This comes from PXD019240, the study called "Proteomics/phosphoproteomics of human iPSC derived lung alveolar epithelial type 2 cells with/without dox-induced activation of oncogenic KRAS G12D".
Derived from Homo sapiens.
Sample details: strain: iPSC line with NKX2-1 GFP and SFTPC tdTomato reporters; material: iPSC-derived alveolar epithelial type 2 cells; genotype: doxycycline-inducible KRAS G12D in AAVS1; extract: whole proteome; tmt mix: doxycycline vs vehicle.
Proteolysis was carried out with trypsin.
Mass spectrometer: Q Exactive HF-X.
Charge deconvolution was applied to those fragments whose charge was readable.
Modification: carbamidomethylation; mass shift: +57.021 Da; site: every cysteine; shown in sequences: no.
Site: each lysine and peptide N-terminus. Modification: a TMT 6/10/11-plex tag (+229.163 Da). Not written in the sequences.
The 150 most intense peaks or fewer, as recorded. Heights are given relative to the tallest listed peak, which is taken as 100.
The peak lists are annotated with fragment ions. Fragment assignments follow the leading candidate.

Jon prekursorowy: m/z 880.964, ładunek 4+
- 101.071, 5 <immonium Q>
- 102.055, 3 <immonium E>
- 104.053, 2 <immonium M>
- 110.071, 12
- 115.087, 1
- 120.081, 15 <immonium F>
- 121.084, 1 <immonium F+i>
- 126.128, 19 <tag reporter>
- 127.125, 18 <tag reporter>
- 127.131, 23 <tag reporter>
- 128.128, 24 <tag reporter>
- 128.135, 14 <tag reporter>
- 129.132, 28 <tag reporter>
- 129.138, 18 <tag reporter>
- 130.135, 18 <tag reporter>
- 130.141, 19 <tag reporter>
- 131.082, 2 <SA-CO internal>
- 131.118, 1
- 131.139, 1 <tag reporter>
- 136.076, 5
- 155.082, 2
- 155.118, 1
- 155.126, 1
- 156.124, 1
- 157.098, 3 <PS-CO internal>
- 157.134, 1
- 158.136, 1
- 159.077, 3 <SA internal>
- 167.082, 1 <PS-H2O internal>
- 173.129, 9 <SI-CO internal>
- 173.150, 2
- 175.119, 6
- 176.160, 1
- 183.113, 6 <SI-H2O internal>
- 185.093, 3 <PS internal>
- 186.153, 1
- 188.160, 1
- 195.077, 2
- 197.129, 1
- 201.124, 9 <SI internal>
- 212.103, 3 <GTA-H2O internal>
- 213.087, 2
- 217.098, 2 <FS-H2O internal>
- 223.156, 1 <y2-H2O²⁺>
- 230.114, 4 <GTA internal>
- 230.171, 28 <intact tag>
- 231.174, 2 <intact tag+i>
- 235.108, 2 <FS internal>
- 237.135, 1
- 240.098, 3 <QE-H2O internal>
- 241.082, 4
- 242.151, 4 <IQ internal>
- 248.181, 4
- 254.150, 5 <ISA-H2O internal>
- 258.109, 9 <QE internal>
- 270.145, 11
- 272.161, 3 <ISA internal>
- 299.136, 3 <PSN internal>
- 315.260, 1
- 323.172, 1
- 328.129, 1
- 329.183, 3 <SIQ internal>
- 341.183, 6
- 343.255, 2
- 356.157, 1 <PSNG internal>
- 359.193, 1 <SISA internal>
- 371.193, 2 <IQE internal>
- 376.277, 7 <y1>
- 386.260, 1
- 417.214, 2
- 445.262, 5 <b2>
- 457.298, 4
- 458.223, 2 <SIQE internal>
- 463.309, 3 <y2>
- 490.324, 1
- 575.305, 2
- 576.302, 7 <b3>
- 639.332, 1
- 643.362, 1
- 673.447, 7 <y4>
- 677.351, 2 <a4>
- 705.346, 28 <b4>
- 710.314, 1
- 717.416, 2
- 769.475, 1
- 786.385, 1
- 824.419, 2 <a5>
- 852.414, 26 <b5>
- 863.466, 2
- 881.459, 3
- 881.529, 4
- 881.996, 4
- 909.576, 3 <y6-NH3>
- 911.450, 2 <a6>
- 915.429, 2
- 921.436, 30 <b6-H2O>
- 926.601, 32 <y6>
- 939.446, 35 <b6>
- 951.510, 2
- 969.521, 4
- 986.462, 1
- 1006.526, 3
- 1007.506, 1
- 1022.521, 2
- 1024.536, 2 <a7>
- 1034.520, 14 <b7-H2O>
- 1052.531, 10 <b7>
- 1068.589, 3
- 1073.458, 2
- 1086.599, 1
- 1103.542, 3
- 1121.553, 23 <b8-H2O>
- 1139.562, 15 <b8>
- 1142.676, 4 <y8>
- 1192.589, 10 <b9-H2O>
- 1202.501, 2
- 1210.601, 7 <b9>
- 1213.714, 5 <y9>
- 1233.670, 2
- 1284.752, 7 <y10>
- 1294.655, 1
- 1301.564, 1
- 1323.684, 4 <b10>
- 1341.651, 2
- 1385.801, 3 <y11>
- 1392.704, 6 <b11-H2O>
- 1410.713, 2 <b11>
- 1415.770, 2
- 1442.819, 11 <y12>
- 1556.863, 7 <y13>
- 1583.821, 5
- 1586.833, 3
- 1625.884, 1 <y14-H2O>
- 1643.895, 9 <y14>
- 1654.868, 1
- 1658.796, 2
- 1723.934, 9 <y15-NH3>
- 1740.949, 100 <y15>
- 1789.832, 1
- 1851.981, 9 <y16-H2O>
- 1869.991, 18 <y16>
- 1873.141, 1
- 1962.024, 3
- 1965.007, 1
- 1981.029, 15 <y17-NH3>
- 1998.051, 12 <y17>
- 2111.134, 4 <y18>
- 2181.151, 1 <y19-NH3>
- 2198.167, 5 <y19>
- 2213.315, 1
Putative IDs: {"SQMEFSISALSIQEPSNGTAASEPRPLSK": 0.99}
Calculated mass: 3519.8285 Da
Matched intensity: 84%
Bonds covered: 24 of 28
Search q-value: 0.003
Source protein: Uncharacterized protein C1orf198 (C1orf198, Q9H425)
Residues: 129-157
Taxon: Homo sapiens
Residues whose order the peaks leave open: S1-Q2, S22-E23, P24-R25, P26-L27